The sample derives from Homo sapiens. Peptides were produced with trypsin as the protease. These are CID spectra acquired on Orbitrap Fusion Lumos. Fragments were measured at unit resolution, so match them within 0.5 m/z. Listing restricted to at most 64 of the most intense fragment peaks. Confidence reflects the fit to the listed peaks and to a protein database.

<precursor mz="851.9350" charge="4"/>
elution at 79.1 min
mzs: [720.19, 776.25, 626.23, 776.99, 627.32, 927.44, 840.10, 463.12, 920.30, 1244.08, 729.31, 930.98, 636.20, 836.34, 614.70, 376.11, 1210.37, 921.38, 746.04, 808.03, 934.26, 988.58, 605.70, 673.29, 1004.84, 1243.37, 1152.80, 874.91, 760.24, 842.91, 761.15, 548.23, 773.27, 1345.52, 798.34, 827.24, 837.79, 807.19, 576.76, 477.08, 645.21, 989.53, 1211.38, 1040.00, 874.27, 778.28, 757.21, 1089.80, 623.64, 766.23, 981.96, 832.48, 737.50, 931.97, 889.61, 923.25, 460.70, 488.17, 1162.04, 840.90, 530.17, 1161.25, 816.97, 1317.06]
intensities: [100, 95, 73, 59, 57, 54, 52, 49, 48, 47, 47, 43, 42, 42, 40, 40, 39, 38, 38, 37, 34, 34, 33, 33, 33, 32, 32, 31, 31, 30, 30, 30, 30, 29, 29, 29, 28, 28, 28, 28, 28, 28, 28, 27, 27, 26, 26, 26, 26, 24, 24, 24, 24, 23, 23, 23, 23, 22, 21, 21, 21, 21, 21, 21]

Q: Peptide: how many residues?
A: 23 amino acid residues.

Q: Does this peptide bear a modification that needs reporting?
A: Yes, specifically a TMT 6/10/11-plex tag on the N-terminus, a TMT 6/10/11-plex tag on K6, oxidation on M20 and a TMT 6/10/11-plex tag on K23.

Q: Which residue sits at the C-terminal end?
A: It is lysine (K).

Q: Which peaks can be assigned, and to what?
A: 376.11 y1 | 463.12 y2 | 626.23 y3 | 773.27 y4 | 920.30 y5 | 460.70 y5++ | 927.44 y14++ | 776.25 b9++ | 874.91 b11++ | 930.98 b12++ | 988.58 b13++ | 1089.80 b15++ | 1162.04 b17++ | 1243.37 b18++ | 1317.06 b19++

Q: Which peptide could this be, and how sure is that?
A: [+229.1629]-TELNYK[+229.1629]NTEPVLDSDGSYFM[+15.9949]YSK[+229.1629] - near certain

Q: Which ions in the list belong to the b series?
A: b9, b11, b12, b13, b15, b17, b18 and b19.

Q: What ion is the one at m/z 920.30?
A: That peak, m/z 920.30, is y5: the last 5 residues (FMYSK), charge 1+.

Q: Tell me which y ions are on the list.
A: y1, y2, y3, y4, y5 and y14.